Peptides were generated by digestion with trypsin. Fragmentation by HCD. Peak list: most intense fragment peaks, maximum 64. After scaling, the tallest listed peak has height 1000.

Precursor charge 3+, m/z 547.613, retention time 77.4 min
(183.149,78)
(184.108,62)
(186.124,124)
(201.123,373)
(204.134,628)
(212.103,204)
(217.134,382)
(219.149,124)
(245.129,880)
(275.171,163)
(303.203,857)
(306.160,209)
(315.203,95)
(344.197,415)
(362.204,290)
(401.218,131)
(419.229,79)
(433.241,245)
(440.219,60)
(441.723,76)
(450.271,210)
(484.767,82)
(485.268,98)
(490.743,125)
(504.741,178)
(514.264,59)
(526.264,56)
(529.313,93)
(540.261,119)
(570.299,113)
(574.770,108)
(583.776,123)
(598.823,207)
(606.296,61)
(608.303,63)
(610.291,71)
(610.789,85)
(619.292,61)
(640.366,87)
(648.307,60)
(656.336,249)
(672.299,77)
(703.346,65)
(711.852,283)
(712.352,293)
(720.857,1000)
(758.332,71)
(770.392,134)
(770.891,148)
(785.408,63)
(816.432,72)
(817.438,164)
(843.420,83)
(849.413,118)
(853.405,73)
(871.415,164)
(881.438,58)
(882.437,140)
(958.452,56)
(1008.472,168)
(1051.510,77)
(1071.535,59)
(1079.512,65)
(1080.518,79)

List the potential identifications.
TVEDLDRELHASAGK - 0.99

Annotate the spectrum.
720.86 [y13(2+)] | 204.13 [y2] | 344.20 [y4-H2O] | 201.12 [b2] | 712.35 [y13-H2O(2+)+i] | 362.20 [y4] | 711.85 [y13-H2O(2+)] | 656.34 [y12(2+)] | 433.24 [y5] | 598.82 [y11(2+)] | 275.17 [y3] | 770.89 [y14(2+)+i] | 770.39 [y14(2+)] | 186.12 [y2-H2O] | 540.26 [b5-H2O] | 570.30 [y6] | 485.27 [y9(2+)+i] | 484.77 [y9(2+)] | 514.26 [int LDRE] | 1071.54 [b9] | 958.45 [b8]